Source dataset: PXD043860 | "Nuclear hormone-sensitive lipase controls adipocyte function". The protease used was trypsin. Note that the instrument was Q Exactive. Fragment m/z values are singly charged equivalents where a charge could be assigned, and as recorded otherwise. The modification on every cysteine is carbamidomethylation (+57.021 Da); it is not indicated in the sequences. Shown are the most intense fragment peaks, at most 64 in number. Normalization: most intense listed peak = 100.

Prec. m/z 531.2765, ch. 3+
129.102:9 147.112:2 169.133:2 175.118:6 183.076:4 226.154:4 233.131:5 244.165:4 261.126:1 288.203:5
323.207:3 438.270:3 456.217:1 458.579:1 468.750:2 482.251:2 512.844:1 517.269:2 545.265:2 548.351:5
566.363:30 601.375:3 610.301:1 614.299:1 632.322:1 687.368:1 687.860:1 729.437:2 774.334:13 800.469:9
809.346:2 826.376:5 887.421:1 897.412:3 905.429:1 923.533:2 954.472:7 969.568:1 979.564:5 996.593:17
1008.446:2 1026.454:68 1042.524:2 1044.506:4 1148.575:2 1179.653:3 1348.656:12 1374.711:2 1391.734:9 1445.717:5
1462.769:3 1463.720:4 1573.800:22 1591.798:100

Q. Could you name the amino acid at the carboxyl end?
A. Lysine, written K.

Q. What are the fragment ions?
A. 129.102 [y1-H2O], 147.112 [y1], 183.076 [b2-H2O], 226.154 [y2-H2O], 244.165 [y2], 323.207 [internal-PPK], 456.217 [b8^2+], 566.363 [y5], 687.368 [y12-H2O^2+], 687.860 [y12-NH3^2+], 1008.446 [b9-H2O], 1026.454 [b9], 1179.653 [y10], 1348.656 [b12], 1374.711 [y12-NH3], 1391.734 [y12], 1445.717 [b13], 1462.769 [y13]

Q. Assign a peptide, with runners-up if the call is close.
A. (ac)-SAPDEGRRDPPKPK
Estimated confidence: 0.99

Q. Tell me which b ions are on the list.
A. b8, b9, b12 and b13.